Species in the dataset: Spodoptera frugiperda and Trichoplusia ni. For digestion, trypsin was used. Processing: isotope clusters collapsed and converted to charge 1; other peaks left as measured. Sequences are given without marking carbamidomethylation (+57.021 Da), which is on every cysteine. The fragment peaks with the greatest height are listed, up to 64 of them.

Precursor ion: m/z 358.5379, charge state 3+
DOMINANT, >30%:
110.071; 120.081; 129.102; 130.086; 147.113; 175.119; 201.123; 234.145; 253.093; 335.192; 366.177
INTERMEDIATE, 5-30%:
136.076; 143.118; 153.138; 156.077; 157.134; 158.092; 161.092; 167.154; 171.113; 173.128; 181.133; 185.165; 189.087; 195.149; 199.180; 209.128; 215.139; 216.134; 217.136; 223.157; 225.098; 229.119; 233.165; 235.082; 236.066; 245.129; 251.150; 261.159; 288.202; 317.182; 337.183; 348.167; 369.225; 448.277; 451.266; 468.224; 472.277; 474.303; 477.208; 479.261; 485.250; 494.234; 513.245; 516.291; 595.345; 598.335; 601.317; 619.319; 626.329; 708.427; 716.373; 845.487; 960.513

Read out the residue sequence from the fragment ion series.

Taking the precursor at m/z 358.5379 with its charge of 3+, we get a neutral mass of 1072.592 Da.

y ions in order from the C-terminus, measured from water plus a proton (19.018):
y1 147.113: +128.095 = K
y2 234.145: +87.032 = S
y3 335.192: +101.047 = T
y4 448.277: +113.085 = L/I
y5 595.345: +147.068 = F
y6 708.427: +113.082 = L/I
y7 845.487: +137.060 = H
y8 960.513: +115.026 = D
From the last y ion to the intact peptide (MH+): 113.09 = L/I

b fragments, read from the N-terminus, starting with one proton (1.007):
b2 229.119: +228.112 = possibly D + L/I, or E + V, or M + P
b3 366.177: +137.058 = H
b4 479.261: +113.084 = L/I
b5 626.329: +147.068 = F

LDHIFITSK matches; calculated mass 1072.592 Da. The mass differences alone cannot distinguish L from I.

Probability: 0.99
Peak labels:
y(1) 147.113
y(2) 234.145
y(3) 335.192
y(4) 448.277
y(5) 595.345
y(6) 708.427
y(7) 845.487
y(8) 960.513
b(2) 229.119
b(3) 366.177
b(4) 479.261
b(5) 626.329
y(1)-H2O 129.102
y(1)-NH3 130.086
y(2)-H2O 216.134
y(3)-H2O 317.182
b(3)-H2O 348.167
a(2) 201.123
a(4) 451.266
a(5) 598.335
TS-CO internal 161.092
TS internal 189.087
IT internal 215.139
HI-CO internal 223.157
DH-CO internal 225.098
IF-CO internal 233.165
HI internal 251.150
DH internal 253.093
IF internal 261.159
DHIF internal 513.245
imm H 110.071
imm F 120.081